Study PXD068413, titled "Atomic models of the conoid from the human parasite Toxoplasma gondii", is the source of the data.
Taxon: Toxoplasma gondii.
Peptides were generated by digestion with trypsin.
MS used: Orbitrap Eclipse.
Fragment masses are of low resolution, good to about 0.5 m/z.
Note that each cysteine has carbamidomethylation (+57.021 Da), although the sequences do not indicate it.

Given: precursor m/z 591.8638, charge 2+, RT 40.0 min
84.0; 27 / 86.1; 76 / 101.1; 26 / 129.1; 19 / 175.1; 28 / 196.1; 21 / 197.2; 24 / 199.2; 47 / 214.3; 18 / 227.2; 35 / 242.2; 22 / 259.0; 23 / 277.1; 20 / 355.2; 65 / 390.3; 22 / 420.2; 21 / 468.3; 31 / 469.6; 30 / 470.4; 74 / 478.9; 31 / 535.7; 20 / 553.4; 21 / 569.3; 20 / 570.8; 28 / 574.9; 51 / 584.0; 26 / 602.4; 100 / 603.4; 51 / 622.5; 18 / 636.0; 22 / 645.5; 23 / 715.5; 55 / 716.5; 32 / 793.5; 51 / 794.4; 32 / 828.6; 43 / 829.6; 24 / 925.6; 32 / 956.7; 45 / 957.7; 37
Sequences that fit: {"IIQLLPDSKR": "near certain"}
Mods: none
Chemical formula: C53H95N15O15
Calculated mass: 1181.7132 Da
Precursor error: -0.1 ppm
Explained intensity: 50%
Neutral mass: 1181.713 Da
Order taken from the database: P6-D7, S8-K9
Matched peaks:
602.4 y5
355.2 b3
715.5 y6
793.5 b7
603.4 y5 isotope
199.2 a2
956.7 y8
828.6 y7
227.2 b2
716.5 y6 isotope
794.4 b7 isotope
478.9 y8^2+
468.3 b4
175.1 y1
829.6 y7 isotope
390.3 y3